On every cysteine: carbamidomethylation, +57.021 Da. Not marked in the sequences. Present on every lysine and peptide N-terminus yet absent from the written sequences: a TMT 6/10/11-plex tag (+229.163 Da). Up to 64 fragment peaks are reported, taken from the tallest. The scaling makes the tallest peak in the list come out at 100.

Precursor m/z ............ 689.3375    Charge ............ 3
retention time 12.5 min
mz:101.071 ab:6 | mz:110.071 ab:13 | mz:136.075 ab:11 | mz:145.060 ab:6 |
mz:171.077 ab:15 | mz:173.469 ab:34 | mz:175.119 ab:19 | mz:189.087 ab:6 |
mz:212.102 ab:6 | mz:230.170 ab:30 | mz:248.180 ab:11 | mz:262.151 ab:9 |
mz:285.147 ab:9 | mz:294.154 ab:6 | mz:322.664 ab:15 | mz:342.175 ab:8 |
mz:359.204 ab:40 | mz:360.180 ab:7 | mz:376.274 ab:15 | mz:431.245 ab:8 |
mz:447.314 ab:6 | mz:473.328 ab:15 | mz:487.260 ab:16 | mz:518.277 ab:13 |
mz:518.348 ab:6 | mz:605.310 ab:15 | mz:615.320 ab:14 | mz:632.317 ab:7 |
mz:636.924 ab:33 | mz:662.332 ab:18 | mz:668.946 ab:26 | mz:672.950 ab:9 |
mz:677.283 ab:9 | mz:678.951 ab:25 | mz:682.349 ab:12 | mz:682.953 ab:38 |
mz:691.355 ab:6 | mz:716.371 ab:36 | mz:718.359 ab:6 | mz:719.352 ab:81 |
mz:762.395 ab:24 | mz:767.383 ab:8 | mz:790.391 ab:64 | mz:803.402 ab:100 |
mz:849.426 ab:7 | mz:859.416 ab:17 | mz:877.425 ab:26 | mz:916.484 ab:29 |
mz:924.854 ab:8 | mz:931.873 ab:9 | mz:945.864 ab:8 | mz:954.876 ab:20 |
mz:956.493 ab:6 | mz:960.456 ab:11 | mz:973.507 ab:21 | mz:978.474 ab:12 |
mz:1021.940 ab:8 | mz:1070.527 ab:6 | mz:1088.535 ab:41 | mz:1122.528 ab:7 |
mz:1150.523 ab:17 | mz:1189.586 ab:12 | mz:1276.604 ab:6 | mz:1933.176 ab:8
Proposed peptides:
1. SGGSSGGASTN[Deamidated]GISTQQPSR 0.99
Modified residues: deamidation on N11 | Formula: C78[13C]4H137N26[15N]O35 | Calculated mass: 2064.9875 Da | Intensity explained: 65% | Backbone bonds with an ion: 17 of 19 | Protein's organism: Chaetomium thermophilum | Precursor neutral mass: 2064.991 Da | Order not shown by the fragments: S1-G3
Marked peaks:
101.071	imm Q
145.060	int(GS)
171.077	int(ST-18)
175.119	y(1)
189.087	int(ST)
230.170	tag ion
262.151	y(2)
342.175	y(3)-17
359.204	y(3)
431.245	b(3)
487.260	y(4)
518.277	b(4)
605.310	b(5)
615.320	y(5)
662.332	b(6)
691.355	a(7)
716.371	y(6)
719.352	b(7)
762.395	a(8)
790.391	b(8)
803.402	y(7)
849.426	a(9)
859.416	b(9)-18
877.425	b(9)
916.484	y(8)
960.456	b(10)-18
973.507	y(9)
978.474	b(10)
1070.527	y(10)-18
1088.535	y(10)
1122.528	a(12)
1150.523	b(12)
1189.586	y(11)
1276.604	y(12)

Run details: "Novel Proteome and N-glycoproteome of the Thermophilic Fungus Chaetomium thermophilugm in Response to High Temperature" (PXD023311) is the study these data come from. Sample source (organism): Thermochaetoides thermophila. The sample: strain: CGMCC 3.17990; material: mycelium; medium: CCM medium; time: 3 days growth; temperature: 30, 50 and 55 °C mixed in one TMT set; fraction: 3. Digestion protease: trypsin. Data were collected with HCD fragmentation on Q Exactive Plus.